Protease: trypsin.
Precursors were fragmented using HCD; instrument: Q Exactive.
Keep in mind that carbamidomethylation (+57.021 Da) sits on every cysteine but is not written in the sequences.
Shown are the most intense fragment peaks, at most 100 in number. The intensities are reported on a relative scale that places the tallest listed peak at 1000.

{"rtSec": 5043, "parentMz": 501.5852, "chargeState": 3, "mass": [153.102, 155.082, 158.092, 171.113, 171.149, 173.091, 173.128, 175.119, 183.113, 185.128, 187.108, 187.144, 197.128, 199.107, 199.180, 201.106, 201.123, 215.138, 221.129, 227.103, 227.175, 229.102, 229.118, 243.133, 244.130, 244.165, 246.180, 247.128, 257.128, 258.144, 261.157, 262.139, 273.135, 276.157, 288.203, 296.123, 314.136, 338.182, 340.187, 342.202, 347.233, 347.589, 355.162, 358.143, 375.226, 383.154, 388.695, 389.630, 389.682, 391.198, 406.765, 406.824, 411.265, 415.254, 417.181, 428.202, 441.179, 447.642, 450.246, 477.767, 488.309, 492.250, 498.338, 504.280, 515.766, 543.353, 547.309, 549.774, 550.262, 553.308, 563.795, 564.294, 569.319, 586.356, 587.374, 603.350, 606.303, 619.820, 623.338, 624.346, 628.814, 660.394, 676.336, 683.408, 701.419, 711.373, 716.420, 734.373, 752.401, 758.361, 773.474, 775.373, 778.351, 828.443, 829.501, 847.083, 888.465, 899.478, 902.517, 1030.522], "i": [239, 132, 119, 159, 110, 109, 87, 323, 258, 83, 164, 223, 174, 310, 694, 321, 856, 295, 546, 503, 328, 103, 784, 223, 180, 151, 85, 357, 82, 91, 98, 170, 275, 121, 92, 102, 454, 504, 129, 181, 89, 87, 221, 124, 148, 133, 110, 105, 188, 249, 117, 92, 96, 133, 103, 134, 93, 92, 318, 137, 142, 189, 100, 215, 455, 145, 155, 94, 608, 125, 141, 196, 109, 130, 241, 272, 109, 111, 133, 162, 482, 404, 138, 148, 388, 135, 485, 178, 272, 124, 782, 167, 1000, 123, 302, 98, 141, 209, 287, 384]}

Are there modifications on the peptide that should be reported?
The answer is no.

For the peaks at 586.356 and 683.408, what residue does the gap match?
Gap: 97.052 | Match: proline (P) | Residue mass: 97.053

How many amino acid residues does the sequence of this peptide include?
The peptide is 13 residues long.

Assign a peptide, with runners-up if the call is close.
KKDITPTDMPELD
P(correct): 0.99

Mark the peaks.
247.128: y2; 586.356: b5; 683.408: b6; 899.478: b8; 450.246: b8 2+; 1030.522: b9; 515.766: b9 2+; 564.294: b10 2+; 628.814: b11 2+; 229.118: y2-H2O

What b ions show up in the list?
b5, b6, b8, b9, b10 and b11.

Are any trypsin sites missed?
2 missed: after K1 and K2.

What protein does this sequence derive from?
Chaperonin GroEL (groEL, O67943), residues 533 to 545.

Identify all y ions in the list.
y2.